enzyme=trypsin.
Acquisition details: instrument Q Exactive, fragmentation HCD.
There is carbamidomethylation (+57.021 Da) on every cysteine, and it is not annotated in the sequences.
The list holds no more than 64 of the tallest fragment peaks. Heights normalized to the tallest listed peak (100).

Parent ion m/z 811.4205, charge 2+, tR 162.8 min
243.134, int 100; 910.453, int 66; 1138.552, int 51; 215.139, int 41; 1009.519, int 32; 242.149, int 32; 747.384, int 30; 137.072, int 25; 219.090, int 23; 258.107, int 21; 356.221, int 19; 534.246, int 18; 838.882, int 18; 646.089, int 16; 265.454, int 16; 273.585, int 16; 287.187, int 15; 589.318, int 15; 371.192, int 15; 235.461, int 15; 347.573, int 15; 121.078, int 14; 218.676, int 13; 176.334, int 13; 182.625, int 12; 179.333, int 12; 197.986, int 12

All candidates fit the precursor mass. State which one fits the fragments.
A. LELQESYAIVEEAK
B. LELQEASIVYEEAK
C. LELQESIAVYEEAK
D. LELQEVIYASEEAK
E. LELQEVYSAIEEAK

E.

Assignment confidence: 99%
Labelled peaks: 243.134 b2, 910.453 y8, 1138.552 y10, 215.139 a2, 1009.519 y9, 242.149 internal-LQ, 747.384 y7, 258.107 internal-QE, 356.221 b3, 589.318 y5, 371.192 internal-ELQ